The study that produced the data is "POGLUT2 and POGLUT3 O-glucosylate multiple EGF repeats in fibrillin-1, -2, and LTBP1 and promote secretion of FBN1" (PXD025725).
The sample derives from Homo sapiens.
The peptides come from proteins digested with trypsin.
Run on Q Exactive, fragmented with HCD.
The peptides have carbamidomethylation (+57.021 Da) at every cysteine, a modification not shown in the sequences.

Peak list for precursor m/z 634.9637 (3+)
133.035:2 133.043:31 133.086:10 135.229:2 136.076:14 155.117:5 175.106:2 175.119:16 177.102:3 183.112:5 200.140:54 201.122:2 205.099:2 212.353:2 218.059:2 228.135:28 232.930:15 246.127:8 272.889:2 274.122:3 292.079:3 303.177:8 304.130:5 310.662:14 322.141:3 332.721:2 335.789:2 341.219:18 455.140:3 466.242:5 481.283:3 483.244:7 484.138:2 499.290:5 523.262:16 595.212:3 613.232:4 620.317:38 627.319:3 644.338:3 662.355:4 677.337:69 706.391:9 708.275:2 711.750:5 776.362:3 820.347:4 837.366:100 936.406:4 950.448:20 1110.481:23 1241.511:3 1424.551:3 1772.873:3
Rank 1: NLIGTYMCICGPGYQR [99%]
Theoretical neutral mass: 1901.8586 Da
Mass error: +5.6 ppm
Protein match: Fibrillin-1 (FBN1, P35555)
Organism: Homo sapiens
Precursor neutral mass: 1901.869 Da
Order not shown by the fragments: N1-L2, G4-T5
Marked peaks: y(1) 175.119, y(2) 303.177, y(3) 466.242, y(4) 523.262, y(5) 620.317, y(5) 2+ 310.662, y(6) 677.337, y(7) 837.366, y(8) 950.448, y(9) 1110.481, y(10) 1241.511, b(2) 228.135, b(3) 341.219, b(5) 499.290, b(6) 662.355, y(7)-NH3 820.347, b(5)-H2O 481.283, b(6)-H2O 644.338, b(7)-NH3 776.362, b(8)-NH3 936.406, a(2) 200.140, int CG 218.059, int CI-CO 246.127, int CI 274.122, int MC 292.079, int GTY-H2O 304.130, int GTY 322.141, int YMC 455.140, immonium C(cam) 133.043, immonium Y 136.076